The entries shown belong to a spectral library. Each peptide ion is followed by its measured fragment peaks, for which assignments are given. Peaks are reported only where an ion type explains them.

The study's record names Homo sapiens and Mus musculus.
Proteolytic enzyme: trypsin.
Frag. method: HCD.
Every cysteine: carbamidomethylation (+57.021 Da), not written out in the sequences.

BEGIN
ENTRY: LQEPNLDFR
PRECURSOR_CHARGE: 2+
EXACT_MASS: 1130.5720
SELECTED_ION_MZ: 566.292
peak_mz,Relative intensity,annotation
120.081,57,Imm-F
175.119,65,y1
225.124,16,b2-NH3
242.150,45,b2
322.187,40,y2
761.393,100,y6
872.422,13,y7-H2O
890.436,58,y7
1001.471,12,y8-NH3
END
Posterior probability: 98%